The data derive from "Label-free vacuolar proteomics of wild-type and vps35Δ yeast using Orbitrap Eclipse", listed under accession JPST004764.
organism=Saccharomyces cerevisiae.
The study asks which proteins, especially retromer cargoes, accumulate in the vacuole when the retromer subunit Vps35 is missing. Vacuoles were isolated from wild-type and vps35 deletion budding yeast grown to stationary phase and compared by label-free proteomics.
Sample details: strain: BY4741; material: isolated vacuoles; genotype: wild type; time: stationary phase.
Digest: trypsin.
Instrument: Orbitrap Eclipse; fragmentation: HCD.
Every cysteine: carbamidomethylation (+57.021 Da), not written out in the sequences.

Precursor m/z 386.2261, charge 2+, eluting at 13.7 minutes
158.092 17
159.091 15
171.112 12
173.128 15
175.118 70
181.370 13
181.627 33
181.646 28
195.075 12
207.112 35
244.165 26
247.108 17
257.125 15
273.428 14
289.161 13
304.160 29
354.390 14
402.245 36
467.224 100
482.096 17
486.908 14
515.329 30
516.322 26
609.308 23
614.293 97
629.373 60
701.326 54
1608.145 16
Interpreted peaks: 175.12 (y1 +R), 289.16 (y2 +N), 402.25 (y3 +L), 515.33 (y4 +L), 629.37 (y5 +N), 257.13 (b3 +AAN), 158.09 (y1-NH3)
Peptide call: AANLLNR (99%)
Mods: none; Elemental formula: C32H58N12O10; Theoretical neutral mass: 770.4399 Da; Mass error: -2.9 ppm; Bonds covered: 5 of 6; Source protein: Intermembrane lipid transfer protein VPS13 (VPS13, Q07878); Residues: 6-12; Protein's organism: Saccharomyces cerevisiae; Neutral mass: 770.438 Da